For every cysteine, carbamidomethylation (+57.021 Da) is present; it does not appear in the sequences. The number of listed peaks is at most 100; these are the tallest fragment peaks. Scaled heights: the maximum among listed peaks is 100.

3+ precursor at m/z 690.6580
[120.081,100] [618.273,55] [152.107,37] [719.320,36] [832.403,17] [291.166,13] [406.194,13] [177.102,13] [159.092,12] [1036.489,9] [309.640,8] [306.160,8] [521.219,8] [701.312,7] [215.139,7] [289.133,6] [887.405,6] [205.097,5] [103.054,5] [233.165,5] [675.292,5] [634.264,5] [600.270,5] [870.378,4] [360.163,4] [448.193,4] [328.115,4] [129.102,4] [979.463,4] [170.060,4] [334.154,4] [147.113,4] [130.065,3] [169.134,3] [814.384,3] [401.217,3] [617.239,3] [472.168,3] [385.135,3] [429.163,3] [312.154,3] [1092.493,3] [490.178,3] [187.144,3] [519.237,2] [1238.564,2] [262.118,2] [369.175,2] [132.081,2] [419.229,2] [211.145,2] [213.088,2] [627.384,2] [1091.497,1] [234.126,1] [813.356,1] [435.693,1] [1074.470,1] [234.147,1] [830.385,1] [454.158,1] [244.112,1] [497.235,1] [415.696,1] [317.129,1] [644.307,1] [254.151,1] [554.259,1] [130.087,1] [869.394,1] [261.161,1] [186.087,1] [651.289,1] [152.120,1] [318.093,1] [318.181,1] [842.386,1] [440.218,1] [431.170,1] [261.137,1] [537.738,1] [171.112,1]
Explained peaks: 147.113 [y1 +K], 234.147 [y2 +S], 291.166 [y3 +G], 406.194 [y4 +D], 521.219 [y5 +D], 618.273 [y6 +P], 309.640 [y6^2], 719.320 [y7 +T], 360.163 [y7^2], 832.403 [y8 +I], 979.463 [y9 +F], 1036.489 [y10 +G], 334.154 [b2 +WF], 448.193 [b3 +N], 519.237 [b4 +A], 634.264 [b5 +D], 830.385 [b6 +K(+68.03)], 415.696 [b6^2], 887.405 [b7 +G], 1091.497 [b9 +FG], 1238.564 [b10 +F], 129.102 [y1-H2O], 130.087 [y1-NH3], 600.270 [y6-H2O], 701.312 [y7-H2O], 814.384 [y8-H2O], 431.170 [b3-NH3], 617.239 [b5-NH3], 813.356 [b6-NH3], 869.394 [b7-H2O], 870.378 [b7-NH3], 435.693 [b7-NH3^2], 1074.470 [b9-NH3], 537.738 [b9-NH3^2], 306.160 [a2], 177.102 [internal GF-CO], 186.087 [internal NA], 187.144 [internal IT-CO], 205.097 [internal GF], 213.088 [internal PD], 215.139 [internal IT], 233.165 [internal FI-CO], 254.151 [internal K(+68.03)G], 261.161 [internal FI], 262.118 [internal FN], 312.154 [internal DK(+68.03)], 318.181 [internal GFI], 328.115 [internal PDD], 369.175 [internal DK(+68.03)G], 385.135 [internal PDDG], 401.217 [internal K(+68.03)GF], 419.229 [internal GFIT], 429.163 [internal TPDD], 472.168 [internal PDDGS], 497.235 [internal NADK(+68.03)], 120.081 [Imm-F], 159.092 [Imm-W]
First choice: WFNADK(+68.03)GFGFITPDDGSK
Probability correct: 0.99
PTMs: crotonylation on K6
Calculated mass: 2068.9531 Da
Precursor error: -0.4 ppm
Share of listed intensity explained: 82%
Residues whose order the peaks leave open: W1-F2

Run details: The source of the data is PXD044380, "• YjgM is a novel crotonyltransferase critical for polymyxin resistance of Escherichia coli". The biological source of the sample is Escherichia coli. Whole-cell protein digested with trypsin; crotonyl-lysine peptides enriched with anti-crotonyl resin; nanoLC on a 15 cm C18 column with a 40 min gradient; NSI Q Exactive Plus MS/MS. Sample details: material: whole-cell protein; genotype: wild type; extract: crotonyl-lysine peptide enrichment. The digestion used trypsin. The spectra were recorded with HCD fragmentation.